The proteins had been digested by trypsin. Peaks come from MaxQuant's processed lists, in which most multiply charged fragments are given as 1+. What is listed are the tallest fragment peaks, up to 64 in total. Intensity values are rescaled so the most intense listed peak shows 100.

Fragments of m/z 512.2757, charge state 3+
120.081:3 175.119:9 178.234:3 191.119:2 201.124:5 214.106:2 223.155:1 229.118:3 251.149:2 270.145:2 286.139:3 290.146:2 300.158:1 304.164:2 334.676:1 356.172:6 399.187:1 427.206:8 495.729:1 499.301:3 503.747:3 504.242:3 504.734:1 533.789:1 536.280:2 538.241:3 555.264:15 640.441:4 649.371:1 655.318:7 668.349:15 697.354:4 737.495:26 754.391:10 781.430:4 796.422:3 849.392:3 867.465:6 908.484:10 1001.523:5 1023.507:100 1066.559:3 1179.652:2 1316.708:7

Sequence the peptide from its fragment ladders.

A precursor at m/z 512.2757 with charge 3+ means a neutral mass of 1533.805 Da.

y series, C-terminal residue first, counted from water plus a proton (19.018):
y1 175.119: +156.101 = R
y2 290.146: +115.027 = D
y3 427.206: +137.060 = H
y4 555.264: +128.058 = Q
y5 668.349: +113.085 = L/I
y6 781.430: +113.081 = L/I
y? 1066.559: +285.129 = a mass that would fit E + R, or V + W
y? 1179.652: +113.093 = L/I
y? 1316.708: +137.056 = H
Taking the last y ion from MH+ leaves 218.10 = a mass that would fit A + F

b ions in order from the N-terminus, measured from a proton (1.007):
b? 356.172: +355.165 = an unread stretch
b? 655.318: +299.146 = a mass that would fit L/I + W
b? 754.391: +99.073 = V
b? 867.465: +113.074 = L/I

From b 655.318, y 1066.559 and the neutral mass: 186.06 = a mass that would fit A + D, or E + G

These steps get as far as [218.10 Da]HL[186.06 Da]VLLQHDR, leaving the gaps open. Leu and Ile weigh the same, so both are written L.

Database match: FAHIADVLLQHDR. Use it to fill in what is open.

218.10: FA, 218.106 by calculation
186.06: AD, 186.064 by calculation
The peptide's calculated mass is 1533.805 Da.

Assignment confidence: 0.99
Peak identities: {"y4": 555.264, "y5": 668.349, "b7": 754.391, "y1": 175.119, "y3": 427.206, "b6": 655.318, "y11": 1316.708, "b8": 867.465, "b3": 356.172, "y6": 781.430, "y9": 1066.559, "immonium F": 120.081, "ADV internal": 286.139, "y4-17": 538.241, "y2": 290.146, "y3(2+)": 214.106, "a2": 191.119, "y10": 1179.652, "y9(2+)": 533.789, "y5(2+)": 334.676}